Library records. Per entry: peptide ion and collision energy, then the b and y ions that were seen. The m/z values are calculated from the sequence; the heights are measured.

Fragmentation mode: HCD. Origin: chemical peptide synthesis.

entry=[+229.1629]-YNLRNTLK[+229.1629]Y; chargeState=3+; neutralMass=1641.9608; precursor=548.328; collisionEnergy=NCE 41
| ProductMz | INTENSITY % | Ion |
| ---: | ---: | ---: |
| 507.276 | 100 | b2 |
| 539.339 | 82 | y2 |
| 620.361 | 45 | b3 |
| 652.423 | 36 | y3 |
| 393.234 | 32 | b1 |
| 753.471 | 28 | y4 |
| 867.514 | 28 | y5 |
| 388.734 | 21 | b4^2 |
| 625.875 | 14 | y8^2 |
| 1104.636 | 12 | b7 |
| 496.280 | 8 | b6^2 |
| 552.822 | 7 | b7^2 |
| 731.451 | 7 | b8^2 |
| 568.853 | 6 | y7^2 |
| 776.462 | 6 | b4 |
| 182.081 | 5 | y1 |
| 445.756 | 5 | b5^2 |
| 512.311 | 4 | y6^2 |
| 991.552 | 4 | b6 |

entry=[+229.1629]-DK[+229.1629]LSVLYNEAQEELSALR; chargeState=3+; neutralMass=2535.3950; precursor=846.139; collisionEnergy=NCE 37
| ProductMz | INTENSITY % | Ion |
| ---: | ---: | ---: |
| 557.865 | 100 | b6^2 |
| 501.323 | 89 | b5^2 |
| 451.789 | 74 | b4^2 |
| 639.397 | 38 | b7^2 |
| 696.419 | 37 | b8^2 |
| 760.940 | 36 | b9^2 |
| 1016.537 | 26 | y9 |
| 175.119 | 24 | y1 |
| 817.441 | 21 | y7 |
| 559.356 | 20 | y5 |
| 688.399 | 18 | y6 |
| 945.500 | 18 | y8 |
| 796.458 | 17 | b10^2 |
| 1259.623 | 16 | y11 |
| 345.197 | 15 | b1 |
| 408.273 | 13 | b3^2 |
| 446.272 | 13 | y4 |
| 1001.640 | 10 | b5 |
| 1145.580 | 9 | y10 |
| 351.731 | 8 | b2^2 |
| 860.488 | 8 | b11^2 |
| 902.571 | 8 | b4 |
| 1422.686 | 8 | y12 |
| 1114.724 | 7 | b6 |
| 359.240 | 5 | y3 |
| 925.009 | 5 | b12^2 |
| 989.530 | 5 | b13^2 |
| 288.203 | 4 | y2 |
| 815.539 | 4 | b3 |
| 702.455 | 3 | b2 |
| 1096.610 | 3 | y17^2 |
| 1181.649 | 3 | b17^2 |
| 1277.787 | 3 | b7 |
| 1535.770 | 3 | y13 |

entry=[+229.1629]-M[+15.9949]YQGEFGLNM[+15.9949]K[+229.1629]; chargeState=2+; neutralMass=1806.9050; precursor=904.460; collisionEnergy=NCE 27
| ProductMz | INTENSITY % | Ion |
| ---: | ---: | ---: |
| 377.206 | 100 | b1 |
| 376.276 | 70 | y1 |
| 668.328 | 46 | b3 |
| 807.460 | 39 | y5 |
| 854.392 | 39 | b5 |
| 637.354 | 36 | y3 |
| 540.269 | 35 | b2 |
| 954.528 | 30 | y6 |
| 523.311 | 27 | y2 |
| 1140.592 | 24 | y8 |
| 1431.714 | 16 | y10 |
| 1001.460 | 14 | b6 |
| 1171.566 | 11 | b8 |
| 1268.651 | 10 | y9 |
| 725.349 | 9 | b4 |
| 1285.608 | 9 | b9 |
| 750.438 | 8 | y4 |
| 1083.571 | 6 | y7 |
| 1058.481 | 5 | b7 |
| 716.361 | 2 | y10^2 |